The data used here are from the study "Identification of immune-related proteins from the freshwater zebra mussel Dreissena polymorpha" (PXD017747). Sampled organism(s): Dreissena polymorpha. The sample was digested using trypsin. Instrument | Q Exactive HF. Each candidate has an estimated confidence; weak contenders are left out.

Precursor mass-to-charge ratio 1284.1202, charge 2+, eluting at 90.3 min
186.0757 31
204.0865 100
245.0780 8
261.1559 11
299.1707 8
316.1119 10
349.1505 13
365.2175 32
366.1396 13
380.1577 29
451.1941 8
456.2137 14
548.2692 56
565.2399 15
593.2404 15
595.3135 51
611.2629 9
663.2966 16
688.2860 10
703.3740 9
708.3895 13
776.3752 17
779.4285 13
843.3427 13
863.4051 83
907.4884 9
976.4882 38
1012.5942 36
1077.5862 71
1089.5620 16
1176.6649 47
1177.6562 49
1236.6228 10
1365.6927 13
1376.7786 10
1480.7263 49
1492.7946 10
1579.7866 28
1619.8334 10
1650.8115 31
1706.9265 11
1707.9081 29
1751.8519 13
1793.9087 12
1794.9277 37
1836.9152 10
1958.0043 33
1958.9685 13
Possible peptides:
1) NAYGGFYSSQ[Deamidated]DTVVGLQALTEFAK (leaning, 80%)
2) anything else (doubtful, 20%)
Precursor neutral mass: 2566.226 Da
Peak annotations: {"299.17": "internal-GLQ", "349.15": "b3", "365.22": "y3", "593.24": "b6-NH3", "595.31": "y5", "708.39": "y6", "779.43": "y7", "843.34": "b8-NH3", "907.49": "y8", "1077.59": "y10", "1176.66": "y11", "1376.78": "y13", "1707.91": "y16", "1794.93": "y17", "1958.00": "y18"}